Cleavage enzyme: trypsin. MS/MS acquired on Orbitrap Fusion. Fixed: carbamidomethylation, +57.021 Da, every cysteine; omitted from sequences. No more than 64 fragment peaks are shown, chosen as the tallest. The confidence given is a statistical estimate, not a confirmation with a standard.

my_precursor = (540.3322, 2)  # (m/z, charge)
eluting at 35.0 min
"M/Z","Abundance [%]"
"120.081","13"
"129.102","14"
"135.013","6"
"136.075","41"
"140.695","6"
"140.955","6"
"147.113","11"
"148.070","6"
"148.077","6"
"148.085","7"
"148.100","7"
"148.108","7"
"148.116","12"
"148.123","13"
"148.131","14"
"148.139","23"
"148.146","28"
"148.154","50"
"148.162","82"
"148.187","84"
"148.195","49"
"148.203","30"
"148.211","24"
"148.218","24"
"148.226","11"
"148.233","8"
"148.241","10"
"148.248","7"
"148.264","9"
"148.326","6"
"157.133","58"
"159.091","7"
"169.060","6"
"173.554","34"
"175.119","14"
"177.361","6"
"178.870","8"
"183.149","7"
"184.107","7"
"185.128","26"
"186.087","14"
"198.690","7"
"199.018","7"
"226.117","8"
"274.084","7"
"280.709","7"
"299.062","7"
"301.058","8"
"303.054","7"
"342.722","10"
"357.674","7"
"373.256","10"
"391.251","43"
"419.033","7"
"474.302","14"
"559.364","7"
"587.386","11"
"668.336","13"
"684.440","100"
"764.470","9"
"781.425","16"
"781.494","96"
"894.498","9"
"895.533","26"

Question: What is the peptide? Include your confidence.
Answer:
1. ALNPPLTVVR | secure, 99%

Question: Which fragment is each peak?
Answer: 157.13: a2 | 175.12: y1 | 185.13: b2 | 342.72: y6 2+ | 373.26: y3 | 391.25: y7 2+ | 474.30: y4 | 587.39: y5 | 684.44: y6 | 764.47: y7-NH3 | 781.49: y7 | 895.53: y8

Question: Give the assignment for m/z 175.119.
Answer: m/z 175.119 represents y1, namely the last residue (R), charge 1+.

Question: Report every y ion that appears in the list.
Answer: y1, y3, y4, y5, y6, y7 and y8.

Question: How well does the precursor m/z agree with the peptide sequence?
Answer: The error is 0.0 ppm relative to the theoretical m/z of 540.3322.